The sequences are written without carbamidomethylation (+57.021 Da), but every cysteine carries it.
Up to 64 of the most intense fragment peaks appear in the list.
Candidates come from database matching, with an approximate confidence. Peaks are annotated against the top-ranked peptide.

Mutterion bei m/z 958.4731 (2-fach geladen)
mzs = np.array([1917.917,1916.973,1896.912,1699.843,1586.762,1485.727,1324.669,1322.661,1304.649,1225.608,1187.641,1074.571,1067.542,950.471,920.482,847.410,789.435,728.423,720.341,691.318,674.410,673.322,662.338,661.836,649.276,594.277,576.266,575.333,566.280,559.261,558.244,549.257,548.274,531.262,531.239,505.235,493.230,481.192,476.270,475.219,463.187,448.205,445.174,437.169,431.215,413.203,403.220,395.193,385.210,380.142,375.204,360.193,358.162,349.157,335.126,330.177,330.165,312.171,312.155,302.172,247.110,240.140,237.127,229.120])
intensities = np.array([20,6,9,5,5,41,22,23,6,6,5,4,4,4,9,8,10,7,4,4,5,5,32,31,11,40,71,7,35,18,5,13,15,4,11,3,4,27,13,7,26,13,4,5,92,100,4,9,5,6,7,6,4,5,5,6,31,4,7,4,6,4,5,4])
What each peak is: y4 = 476.270, y5 +V = 575.333, y6 +V = 674.410, y7 +D = 789.435, y8 +M = 920.482, y9 +F = 1067.542, y11 +TG = 1225.608, y12 +P = 1322.661, y12 2+ = 661.836, y13 +Y = 1485.727, y14 +T = 1586.762, y15 +I = 1699.843, b3 +TDI = 330.165, b4 +T = 431.215, b5 +Y = 594.277, b6 +P = 691.318, y12-H2O = 1304.649, b3-H2O = 312.155, b4-H2O = 413.203, b5-H2O = 576.266, b6-H2O = 673.322, a3 = 302.172, a4 = 403.220, a5 = 566.280, int(DITY) = 493.230, y12 2+ M+1 = 662.338
Assignment: TDITYPTGFMDVVSIEK (very high)
Modified residues: none | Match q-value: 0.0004 | Order taken from the database: T1-D2, T7-G8, S14-K17

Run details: The study characterises the host–parasite interface between Ligula intestinalis plerocercoids and their fish host, the common bream. Proteomes of tegumental washes from the parasite surface and of body cavity washes from infected and uninfected bream were compared, with each sample run in duplicate. Sample conditions: extract: PBS wash with protease inhibitors. The peptides result from digestion with trypsin. The mass spectrometer used for acquisition was timsTOF Pro.